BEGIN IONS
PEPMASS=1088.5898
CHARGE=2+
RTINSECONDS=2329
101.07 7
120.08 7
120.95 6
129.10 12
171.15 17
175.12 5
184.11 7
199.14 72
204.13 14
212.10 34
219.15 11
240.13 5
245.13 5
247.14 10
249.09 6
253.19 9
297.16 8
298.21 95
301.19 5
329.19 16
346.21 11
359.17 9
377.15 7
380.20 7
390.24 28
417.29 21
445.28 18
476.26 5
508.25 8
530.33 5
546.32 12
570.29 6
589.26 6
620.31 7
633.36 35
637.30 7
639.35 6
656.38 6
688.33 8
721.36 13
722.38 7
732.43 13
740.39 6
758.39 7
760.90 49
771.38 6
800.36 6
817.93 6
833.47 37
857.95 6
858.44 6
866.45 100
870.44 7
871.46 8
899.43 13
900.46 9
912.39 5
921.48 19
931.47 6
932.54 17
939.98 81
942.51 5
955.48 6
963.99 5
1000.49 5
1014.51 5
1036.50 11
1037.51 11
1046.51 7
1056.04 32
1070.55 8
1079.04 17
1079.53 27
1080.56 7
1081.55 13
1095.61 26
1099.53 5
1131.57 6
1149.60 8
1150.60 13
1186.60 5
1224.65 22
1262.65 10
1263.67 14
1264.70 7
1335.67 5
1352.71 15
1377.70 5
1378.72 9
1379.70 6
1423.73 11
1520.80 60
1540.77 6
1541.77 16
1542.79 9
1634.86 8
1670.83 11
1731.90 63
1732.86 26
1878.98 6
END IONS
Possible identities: {"VVVFPNPAQEYVTVSGVSVGK": "99%"}
Mods: none
Elemental formula: C100H158N24O30
Explained intensity: 66%
Backbone bonds with an ion: 16 of 20
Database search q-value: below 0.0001
Protein: Carbohydrate binding family 6 (Celly_3114, F0RDX6)
Location: 1164-1184
Taxon: Cellulophaga lytica
Order not fixed by the main ion series: G16-V17, S18-V19, G20-K21
Explained peaks: y2 +GK (204.13), y4 +SV (390.24), y6 +GV (546.32), y7 +S (633.36), y8 +V (732.43), y9 +T (833.47), y10 +V (932.54), y11 +Y (1095.61), y12 +E (1224.65), y13 +Q (1352.71), y14 +A (1423.73), y15 +P (1520.80), y15(2+) (760.90), y16(2+) +N (817.93), y17 +P (1731.90), y17(2+) (866.45), y18 +F (1878.98), y18(2+) (939.98), b2 +VV (199.14), b3 +V (298.21), b4 +F (445.28), b6 +PN (656.38), y1-H2O (129.10), y13-NH3 (1335.67), y18-NH3(2+) (931.47), b6-NH3 (639.35), a2 (171.15), a4 (417.29), PN-CO internal (184.11), PN internal (212.10), VF-CO internal (219.15), FP internal (245.13), VF internal (247.14), PAQ internal (297.16), VVF internal (346.21), FPN internal (359.17), PNPA internal (380.20), PNPAQ internal (508.25), PAQEY internal (589.26), PNPAQE internal (637.30), PAQEYV internal (688.33), imm(Q) (101.07), imm(F) (120.08)

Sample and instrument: The study's record names Cellulophaga lytica and Pseudosulfitobacter pseudonitzschiae. Experimental condition: material: cells from agar colonies; medium: RMAR agar (1.2% agar). Enzymatic digestion was performed using trypsin. Measured on Orbitrap Exploris 480 (HCD).